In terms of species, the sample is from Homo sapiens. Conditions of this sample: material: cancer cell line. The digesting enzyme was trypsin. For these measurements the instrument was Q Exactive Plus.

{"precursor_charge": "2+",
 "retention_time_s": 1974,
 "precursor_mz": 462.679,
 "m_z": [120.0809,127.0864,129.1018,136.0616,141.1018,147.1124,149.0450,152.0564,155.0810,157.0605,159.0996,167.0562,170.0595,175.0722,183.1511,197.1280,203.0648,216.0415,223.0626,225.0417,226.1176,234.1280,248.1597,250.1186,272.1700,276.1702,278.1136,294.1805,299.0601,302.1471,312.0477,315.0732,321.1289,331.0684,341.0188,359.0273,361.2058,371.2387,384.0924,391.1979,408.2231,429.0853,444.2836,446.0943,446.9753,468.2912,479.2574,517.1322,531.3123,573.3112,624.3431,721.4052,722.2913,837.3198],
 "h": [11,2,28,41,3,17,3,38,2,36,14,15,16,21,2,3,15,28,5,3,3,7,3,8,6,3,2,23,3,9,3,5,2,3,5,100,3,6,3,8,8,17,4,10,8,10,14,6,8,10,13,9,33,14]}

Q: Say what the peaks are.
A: imm(F) at 120.0809, y1-H2O at 129.1018, y1 at 147.1124, a2 at 175.0722, b2 at 203.0648, imm(Y(ph)) at 216.0415, y2-H2O at 276.1702, y2 at 294.1805, y3-NH3 at 391.1979, y3 at 408.2231, b3 at 446.0943, y4 at 479.2574, b4 at 517.1322, y5 at 722.2913, y6 at 837.3198

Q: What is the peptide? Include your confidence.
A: SDY[+79.9663]ANFK [99%]

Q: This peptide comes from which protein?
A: Receptor-type tyrosine-protein phosphatase alpha (PTPRA, P18433), residues 796 to 802 (shared; other genes: 1).

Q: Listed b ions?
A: b2, b3 and b4.

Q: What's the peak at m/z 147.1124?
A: What appears at m/z 147.1124 is y1, namely the last residue (K), charge 1+.

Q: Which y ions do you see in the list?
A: y1, y2, y3, y4, y5 and y6.